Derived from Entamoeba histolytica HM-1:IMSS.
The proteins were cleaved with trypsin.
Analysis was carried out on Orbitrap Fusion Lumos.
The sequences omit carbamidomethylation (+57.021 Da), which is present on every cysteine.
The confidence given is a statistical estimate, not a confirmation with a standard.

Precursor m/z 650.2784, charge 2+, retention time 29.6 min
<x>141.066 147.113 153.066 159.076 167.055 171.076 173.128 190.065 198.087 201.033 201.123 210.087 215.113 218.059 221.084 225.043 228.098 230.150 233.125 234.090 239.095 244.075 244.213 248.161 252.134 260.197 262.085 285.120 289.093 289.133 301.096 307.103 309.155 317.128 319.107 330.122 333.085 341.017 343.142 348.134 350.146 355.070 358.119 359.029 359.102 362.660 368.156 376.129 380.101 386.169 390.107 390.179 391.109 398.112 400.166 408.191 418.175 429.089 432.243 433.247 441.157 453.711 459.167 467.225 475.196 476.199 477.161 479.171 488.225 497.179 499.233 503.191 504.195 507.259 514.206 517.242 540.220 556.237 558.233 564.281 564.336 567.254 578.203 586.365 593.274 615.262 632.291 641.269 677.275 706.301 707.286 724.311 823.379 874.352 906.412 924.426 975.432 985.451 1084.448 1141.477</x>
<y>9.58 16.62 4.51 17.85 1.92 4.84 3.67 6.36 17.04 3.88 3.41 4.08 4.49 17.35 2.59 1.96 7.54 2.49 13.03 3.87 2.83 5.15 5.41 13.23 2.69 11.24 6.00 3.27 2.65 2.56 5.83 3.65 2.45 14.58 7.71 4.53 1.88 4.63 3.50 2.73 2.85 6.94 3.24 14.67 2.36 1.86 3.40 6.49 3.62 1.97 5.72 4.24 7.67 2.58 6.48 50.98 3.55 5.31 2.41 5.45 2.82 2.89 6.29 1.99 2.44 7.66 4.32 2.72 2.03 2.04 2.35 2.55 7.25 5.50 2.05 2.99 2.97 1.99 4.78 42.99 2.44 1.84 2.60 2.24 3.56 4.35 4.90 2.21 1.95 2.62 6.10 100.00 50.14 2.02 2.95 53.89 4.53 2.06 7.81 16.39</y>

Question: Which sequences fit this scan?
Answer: GTGCTVCGVCTK (prob. 99%)

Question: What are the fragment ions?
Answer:
141.066 → b2-H2O
147.113 → y1
159.076 → b2
173.128 → TV-CO internal
190.065 → GC-CO internal
198.087 → b3-H2O
201.123 → TV internal
218.059 → GC internal
230.150 → y2-H2O
234.090 → CT-CO internal
244.075 → CT-H2O internal
248.161 → y2
262.085 → CT internal
301.096 → TGC-H2O internal
317.128 → VCG internal
319.107 → TGC internal
348.134 → a4
358.119 → b4-H2O
362.660 → y6++
376.129 → b4
390.179 → y3-H2O
408.191 → y3
418.175 → GCTV internal
453.711 → y8-H2O++
459.167 → b5-H2O
477.161 → CGVC internal
507.259 → y4
558.233 → b6-H2O
564.281 → y5
641.269 → parent-H2O++
706.301 → y6-H2O
707.286 → y6-NH3
724.311 → y6
823.379 → y7
874.352 → b9-H2O
906.412 → y8-H2O
924.426 → y8
1084.448 → y9
1141.477 → y10

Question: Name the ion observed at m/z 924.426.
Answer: m/z 924.426: y8, the last 8 residues (TVCGVCTK), charge 1+.

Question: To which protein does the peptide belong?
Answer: Hydroxylamine reductase, putative (EHI_004600, A0A8U0WP49), residues 15 to 26.